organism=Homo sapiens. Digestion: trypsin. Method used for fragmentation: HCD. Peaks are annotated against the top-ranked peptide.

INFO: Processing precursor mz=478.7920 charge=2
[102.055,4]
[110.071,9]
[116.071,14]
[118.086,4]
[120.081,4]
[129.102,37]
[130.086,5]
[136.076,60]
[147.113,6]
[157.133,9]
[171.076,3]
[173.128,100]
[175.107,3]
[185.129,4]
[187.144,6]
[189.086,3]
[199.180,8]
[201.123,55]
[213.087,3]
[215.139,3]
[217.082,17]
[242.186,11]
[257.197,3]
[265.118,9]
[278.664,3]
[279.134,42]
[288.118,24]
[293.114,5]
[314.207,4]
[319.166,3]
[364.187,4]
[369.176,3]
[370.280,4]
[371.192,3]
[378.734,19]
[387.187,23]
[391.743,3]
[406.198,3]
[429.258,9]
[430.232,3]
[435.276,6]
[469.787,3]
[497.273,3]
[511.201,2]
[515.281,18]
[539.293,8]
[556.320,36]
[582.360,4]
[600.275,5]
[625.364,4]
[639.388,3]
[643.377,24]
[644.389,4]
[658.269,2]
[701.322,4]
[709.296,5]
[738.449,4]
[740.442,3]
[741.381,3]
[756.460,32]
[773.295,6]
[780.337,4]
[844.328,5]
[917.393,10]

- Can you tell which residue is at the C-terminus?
  Valine (V)

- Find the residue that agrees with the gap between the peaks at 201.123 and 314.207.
  Subtraction gives 113.084, which matches the residue mass of leucine or isoleucine (L/I) (113.084).

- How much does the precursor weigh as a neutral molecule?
  Subtract 1.00728 from the m/z and multiply the result by 2: 955.569 Da.

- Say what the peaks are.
  118.086 (y1 +V), 175.107 (y2 +G), 387.187 (y4 +PD), 515.281 (y5 +K), 643.377 (y6 +K), 756.460 (y7 +L), 378.734 (y7++), 435.276 (y8++ +L), 201.123 (b2 +SL), 314.207 (b3 +L), 391.743 (b7++), 369.176 (y4-H2O), 497.273 (y5-H2O), 625.364 (y6-H2O), 738.449 (y7-H2O), 173.128 (a2), 469.787 (precursor-H2O++), 213.087 (internal-PD), 242.186 (internal-LK), 257.197 (internal-KK), 370.280 (internal-LKK)

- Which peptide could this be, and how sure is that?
  SLLKKPDGV 99%

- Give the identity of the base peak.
  m/z 173.128, ion a2, the first 2 residues (SL), charge 1+, minus CO.

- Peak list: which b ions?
  b2, b3 and b7.